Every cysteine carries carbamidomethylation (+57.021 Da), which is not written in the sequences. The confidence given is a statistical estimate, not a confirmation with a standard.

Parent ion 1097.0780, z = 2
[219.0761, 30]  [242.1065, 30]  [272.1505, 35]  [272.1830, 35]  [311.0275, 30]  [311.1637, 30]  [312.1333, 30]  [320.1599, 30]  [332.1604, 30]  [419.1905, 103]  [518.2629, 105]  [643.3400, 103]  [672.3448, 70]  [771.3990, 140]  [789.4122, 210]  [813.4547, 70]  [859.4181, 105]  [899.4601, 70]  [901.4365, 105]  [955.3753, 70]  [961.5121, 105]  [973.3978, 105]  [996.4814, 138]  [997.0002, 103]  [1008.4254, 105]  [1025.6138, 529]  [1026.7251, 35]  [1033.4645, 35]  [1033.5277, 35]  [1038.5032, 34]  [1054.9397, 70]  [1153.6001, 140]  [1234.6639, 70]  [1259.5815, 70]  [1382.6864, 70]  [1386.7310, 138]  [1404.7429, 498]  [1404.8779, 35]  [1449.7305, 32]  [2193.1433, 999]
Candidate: SIAPTYGVPVVLHTDHCAKK - 90%
Modifications: only the fixed ones
Elemental formula: C98H157N27O28S
Calculated monoisotopic mass: 2192.1412 Da
Mass error: +0.1 ppm
Explained intensity: 36%
Backbone bonds with an ion: 6 of 19
Residues whose order the peaks leave open: S1-I2, P4-V8, P9-L12, T14-D15, H16-K20
Annotation: y5 643.3400; y7 +TD 859.4181; y8 +H 996.4814; y12 1404.7429; y17²⁺ 961.5121; y18²⁺ +A 997.0002; b8 789.4122; y12-H2O 1386.7310; b7-H2O 672.3448; b8-H2O 771.3990; int. PTYGV 518.2629

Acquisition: Recorded for this sample: organism: Schwanniomyces etchellsii; strain: CECT 11406; material: yeast cells. The proteins had been digested by trypsin. The instrument used was TripleTOF 6600+.